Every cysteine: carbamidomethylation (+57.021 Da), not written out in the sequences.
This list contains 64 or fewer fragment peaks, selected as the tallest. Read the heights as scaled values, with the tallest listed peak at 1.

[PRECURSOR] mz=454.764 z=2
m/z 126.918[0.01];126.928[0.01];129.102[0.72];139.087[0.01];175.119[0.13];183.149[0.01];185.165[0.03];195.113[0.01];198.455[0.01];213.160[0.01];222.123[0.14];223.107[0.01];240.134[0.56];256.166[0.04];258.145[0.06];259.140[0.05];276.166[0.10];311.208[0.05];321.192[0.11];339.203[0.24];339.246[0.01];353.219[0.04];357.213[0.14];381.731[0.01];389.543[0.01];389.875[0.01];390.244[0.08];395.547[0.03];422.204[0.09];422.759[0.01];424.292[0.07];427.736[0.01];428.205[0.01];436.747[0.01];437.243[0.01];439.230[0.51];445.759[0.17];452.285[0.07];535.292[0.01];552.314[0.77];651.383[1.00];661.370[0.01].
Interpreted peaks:
| m/z | ion |
|---|---|
| 175.12 | y1 |
| 185.17 | int(VI-CO) |
| 213.16 | int(VI) |
| 240.13 | b2-H2O |
| 258.15 | b2 |
| 259.14 | y2-NH3 |
| 276.17 | y2 |
| 339.20 | b3-H2O |
| 357.21 | b3 |
| 381.73 | y6-NH3++ |
| 390.24 | y6++ |
| 422.20 | y3-NH3 |
| 439.23 | y3 |
| 445.76 | prec-H2O++ |
| 452.29 | b4-H2O |
| 535.29 | y4-NH3 |
| 552.31 | y4 |
| 651.38 | y5 |
Assignment: EKVIYTR - firm
Modifications: none; Backbone bonds with an ion: 6 of 6; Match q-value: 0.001

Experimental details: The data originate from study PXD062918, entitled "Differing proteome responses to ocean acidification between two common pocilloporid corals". Organism: Stylophora pistillata. Tissue lysed in 5% SDS buffer with grinding and sonication, reduced (DTT), alkylated (IAA), ethanol-precipitated, digested with trypsin, C18 SPE desalted; label-free LC-MS/MS on Q Exactive HF (P. damicornis) and Orbitrap Fusion Lumos. Sample details: material: whole body tissue; treatment: seawater pCO2 ~940 ppm; time: 62 days; medium: seawater at 28 C; method: Q Exactive HF, label-free. The proteins were cleaved with trypsin. Fragmentation: HCD.